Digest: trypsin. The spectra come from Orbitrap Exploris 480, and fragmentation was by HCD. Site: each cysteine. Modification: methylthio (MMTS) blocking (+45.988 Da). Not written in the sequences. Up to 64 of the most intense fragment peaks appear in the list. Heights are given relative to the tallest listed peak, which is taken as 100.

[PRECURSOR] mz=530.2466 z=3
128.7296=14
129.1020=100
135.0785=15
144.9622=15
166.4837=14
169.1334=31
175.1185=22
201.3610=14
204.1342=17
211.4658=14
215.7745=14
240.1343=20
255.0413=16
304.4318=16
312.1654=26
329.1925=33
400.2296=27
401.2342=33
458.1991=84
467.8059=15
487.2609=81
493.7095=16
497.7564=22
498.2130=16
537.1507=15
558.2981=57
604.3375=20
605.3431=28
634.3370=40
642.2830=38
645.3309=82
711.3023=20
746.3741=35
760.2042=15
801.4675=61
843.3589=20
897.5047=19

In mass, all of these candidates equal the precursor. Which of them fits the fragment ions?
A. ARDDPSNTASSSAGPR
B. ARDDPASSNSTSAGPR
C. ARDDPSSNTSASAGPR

C fits best. b and y ion matches: 6 for A, 5 for B and 10 for C.

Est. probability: 99%
Peak labels: 175.1185 y1 +R, 329.1925 y3 +GP, 400.2296 y4 +A, 487.2609 y5 +S, 558.2981 y6 +A, 645.3309 y7 +S, 746.3741 y8 +T, 458.1991 b4, 642.2830 b6 +PS, 843.3589 b8 +SN, 312.1654 y3-NH3, 711.3023 b7-H2O